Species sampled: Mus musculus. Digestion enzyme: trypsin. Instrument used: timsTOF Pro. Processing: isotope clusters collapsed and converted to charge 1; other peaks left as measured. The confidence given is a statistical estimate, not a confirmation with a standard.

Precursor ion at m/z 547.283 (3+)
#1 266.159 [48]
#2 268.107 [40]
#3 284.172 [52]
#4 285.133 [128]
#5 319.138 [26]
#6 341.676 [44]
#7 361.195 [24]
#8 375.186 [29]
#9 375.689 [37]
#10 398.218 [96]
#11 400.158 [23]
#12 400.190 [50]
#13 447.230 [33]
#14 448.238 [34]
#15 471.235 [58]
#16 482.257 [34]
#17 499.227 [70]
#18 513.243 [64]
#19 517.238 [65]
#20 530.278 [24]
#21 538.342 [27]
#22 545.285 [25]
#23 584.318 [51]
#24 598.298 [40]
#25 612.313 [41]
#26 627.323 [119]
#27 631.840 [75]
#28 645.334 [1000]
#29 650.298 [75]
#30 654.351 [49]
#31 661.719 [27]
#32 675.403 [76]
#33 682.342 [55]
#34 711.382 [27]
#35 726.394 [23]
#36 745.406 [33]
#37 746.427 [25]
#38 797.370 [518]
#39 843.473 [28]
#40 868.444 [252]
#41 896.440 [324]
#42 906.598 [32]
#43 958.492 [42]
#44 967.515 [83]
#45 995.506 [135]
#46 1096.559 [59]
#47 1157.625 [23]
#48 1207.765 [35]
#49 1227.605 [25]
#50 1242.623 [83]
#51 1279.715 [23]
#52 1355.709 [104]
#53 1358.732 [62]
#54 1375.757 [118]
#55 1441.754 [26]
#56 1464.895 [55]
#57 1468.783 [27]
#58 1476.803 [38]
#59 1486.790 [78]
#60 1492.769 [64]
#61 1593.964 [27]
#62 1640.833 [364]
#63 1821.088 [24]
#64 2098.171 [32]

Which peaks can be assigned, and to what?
[(284.172, "y2"), (447.230, "y3"), (645.334, "y5"), (843.473, "y7"), (958.492, "y8"), (1242.623, "y10"), (1355.709, "y11"), (1492.769, "y12"), (285.133, "b2"), (398.218, "b3"), (545.285, "b4"), (682.342, "b5"), (341.676, "b5(2+)"), (797.370, "b6"), (896.440, "b7"), (995.506, "b8"), (266.159, "y2-H2O"), (627.323, "y5-H2O"), (726.394, "y6-H2O"), (471.235, "y8-NH3(2+)"), (654.351, "a5"), (868.444, "a7"), (967.515, "a8"), (400.158, "FHD internal"), (499.227, "FHDV internal"), (513.243, "LFHD internal")]

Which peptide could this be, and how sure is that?
#1 FHLFHDVVPTYHK [0.99]

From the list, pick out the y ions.
y2, y3, y5, y7, y8, y10, y11 and y12.

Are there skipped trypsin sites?
No site was missed.

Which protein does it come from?
Centromere/kinetochore protein zw10 homolog (Zw10, O54692), residues 516 to 528.